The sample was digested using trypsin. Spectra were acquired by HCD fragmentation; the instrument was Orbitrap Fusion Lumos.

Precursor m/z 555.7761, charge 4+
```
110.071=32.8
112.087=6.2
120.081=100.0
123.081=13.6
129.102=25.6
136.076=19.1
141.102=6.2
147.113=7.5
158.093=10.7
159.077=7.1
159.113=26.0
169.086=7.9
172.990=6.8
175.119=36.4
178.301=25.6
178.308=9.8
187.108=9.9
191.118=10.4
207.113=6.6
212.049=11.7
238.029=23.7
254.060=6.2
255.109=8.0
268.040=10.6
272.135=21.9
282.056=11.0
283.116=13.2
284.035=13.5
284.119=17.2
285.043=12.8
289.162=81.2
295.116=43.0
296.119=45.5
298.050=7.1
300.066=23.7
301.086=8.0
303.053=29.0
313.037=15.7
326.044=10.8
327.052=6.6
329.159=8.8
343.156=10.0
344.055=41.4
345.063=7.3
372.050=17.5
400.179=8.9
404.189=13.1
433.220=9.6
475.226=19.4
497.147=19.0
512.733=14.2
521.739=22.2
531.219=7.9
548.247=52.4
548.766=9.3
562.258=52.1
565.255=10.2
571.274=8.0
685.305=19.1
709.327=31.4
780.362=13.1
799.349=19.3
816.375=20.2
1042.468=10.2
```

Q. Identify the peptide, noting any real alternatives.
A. RFEDHNKDVLSVAFSADNR
Chance of being right: 0.99

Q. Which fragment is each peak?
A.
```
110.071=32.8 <immonium H>
112.087=6.2 <immonium R-NH3>
120.081=100.0 <immonium F>
123.081=13.6 <unassigned>
129.102=25.6 <unassigned>
136.076=19.1 <unassigned>
141.102=6.2 <unassigned>
147.113=7.5 <unassigned>
158.093=10.7 <y1-NH3>
159.077=7.1 <internal SA>
159.113=26.0 <internal SV-CO>
169.086=7.9 <unassigned>
172.990=6.8 <unassigned>
175.119=36.4 <y1>
178.301=25.6 <unassigned>
178.308=9.8 <unassigned>
187.108=9.9 <internal SV>
191.118=10.4 <unassigned>
207.113=6.6 <unassigned>
212.049=11.7 <unassigned>
238.029=23.7 <unassigned>
254.060=6.2 <unassigned>
255.109=8.0 <unassigned>
268.040=10.6 <unassigned>
272.135=21.9 <y2-NH3>
282.056=11.0 <unassigned>
283.116=13.2 <unassigned>
284.035=13.5 <unassigned>
284.119=17.2 <unassigned>
285.043=12.8 <unassigned>
289.162=81.2 <y2>
295.116=43.0 <unassigned>
296.119=45.5 <unassigned>
298.050=7.1 <unassigned>
300.066=23.7 <unassigned>
301.086=8.0 <unassigned>
303.053=29.0 <unassigned>
313.037=15.7 <unassigned>
326.044=10.8 <unassigned>
327.052=6.6 <unassigned>
329.159=8.8 <unassigned>
343.156=10.0 <b5²⁺>
344.055=41.4 <unassigned>
345.063=7.3 <unassigned>
372.050=17.5 <unassigned>
400.179=8.9 <b6²⁺>
404.189=13.1 <y3>
433.220=9.6 <b3>
475.226=19.4 <y4>
497.147=19.0 <unassigned>
512.733=14.2 <b8-H2O²⁺>
521.739=22.2 <b8²⁺>
531.219=7.9 <b4-NH3>
548.247=52.4 <b4>
548.766=9.3 <unassigned>
562.258=52.1 <y5>
565.255=10.2 <unassigned>
571.274=8.0 <b9²⁺>
685.305=19.1 <b5>
709.327=31.4 <y6>
780.362=13.1 <y7>
799.349=19.3 <b6>
816.375=20.2 <unassigned>
1042.468=10.2 <b8>
```